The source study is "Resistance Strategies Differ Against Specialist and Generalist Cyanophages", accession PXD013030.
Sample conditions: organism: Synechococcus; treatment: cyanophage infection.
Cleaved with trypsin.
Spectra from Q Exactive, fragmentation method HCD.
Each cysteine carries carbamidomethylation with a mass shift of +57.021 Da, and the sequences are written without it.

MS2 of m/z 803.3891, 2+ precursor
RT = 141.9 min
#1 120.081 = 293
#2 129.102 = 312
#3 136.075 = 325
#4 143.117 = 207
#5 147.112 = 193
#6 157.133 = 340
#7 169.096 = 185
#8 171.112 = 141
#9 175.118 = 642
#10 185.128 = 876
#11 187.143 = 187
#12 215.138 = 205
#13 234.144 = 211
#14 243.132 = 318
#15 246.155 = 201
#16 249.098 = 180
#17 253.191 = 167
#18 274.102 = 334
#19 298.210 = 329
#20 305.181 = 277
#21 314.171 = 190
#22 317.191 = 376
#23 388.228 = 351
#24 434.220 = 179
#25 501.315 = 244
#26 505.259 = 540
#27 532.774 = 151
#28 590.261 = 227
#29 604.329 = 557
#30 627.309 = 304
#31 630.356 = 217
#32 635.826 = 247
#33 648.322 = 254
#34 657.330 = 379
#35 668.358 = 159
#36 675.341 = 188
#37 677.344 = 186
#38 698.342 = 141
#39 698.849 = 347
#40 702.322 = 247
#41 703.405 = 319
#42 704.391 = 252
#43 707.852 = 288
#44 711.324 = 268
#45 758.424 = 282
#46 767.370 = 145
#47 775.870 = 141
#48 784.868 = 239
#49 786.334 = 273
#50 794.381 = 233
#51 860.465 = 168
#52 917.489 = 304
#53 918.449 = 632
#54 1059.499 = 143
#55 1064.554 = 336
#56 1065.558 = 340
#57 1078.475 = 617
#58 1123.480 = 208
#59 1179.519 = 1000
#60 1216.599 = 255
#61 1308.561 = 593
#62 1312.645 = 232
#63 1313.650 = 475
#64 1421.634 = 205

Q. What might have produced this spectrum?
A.
1. IALETCCQELAAAR	99%

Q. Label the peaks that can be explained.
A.
1179.519: y10
185.128: b2
175.118: y1
918.449: y8
1078.475: y9
1308.561: y11
317.191: y3
388.228: y4
157.133: a2
298.210: b3
243.132: internal LE
758.424: y7
711.324: y12²⁺
702.322: y12-H2O²⁺
501.315: y5
794.381: precursor-H2O²⁺
590.261: y10²⁺
630.356: y6
1421.634: y12
215.138: internal LE-CO
246.155: y2
314.171: internal ALE

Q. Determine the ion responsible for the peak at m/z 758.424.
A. At m/z 758.424: y7, corresponding to the last 7 residues (QELAAAR), charge 1+.